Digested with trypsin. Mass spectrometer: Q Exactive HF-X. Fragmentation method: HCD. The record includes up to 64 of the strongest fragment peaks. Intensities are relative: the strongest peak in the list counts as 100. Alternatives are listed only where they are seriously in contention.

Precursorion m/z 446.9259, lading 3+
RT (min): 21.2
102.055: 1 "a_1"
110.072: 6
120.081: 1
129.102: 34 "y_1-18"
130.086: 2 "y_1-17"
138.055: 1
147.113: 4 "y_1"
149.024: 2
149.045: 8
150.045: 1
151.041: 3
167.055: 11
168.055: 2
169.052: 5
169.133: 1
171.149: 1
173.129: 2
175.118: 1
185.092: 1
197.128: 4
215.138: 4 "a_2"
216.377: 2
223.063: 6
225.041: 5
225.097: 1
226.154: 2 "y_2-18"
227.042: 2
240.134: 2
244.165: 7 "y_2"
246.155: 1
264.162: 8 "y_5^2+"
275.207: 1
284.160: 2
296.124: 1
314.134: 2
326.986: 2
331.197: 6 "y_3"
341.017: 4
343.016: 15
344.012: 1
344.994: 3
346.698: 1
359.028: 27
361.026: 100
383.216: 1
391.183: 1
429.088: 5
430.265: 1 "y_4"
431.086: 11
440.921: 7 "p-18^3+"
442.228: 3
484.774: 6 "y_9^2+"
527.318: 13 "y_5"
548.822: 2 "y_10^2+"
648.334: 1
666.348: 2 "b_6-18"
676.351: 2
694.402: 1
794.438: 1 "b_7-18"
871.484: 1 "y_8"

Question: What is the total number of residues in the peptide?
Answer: The peptide has 12 residues.

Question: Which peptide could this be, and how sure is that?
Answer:
* EIKPSEKPVSPK (firm)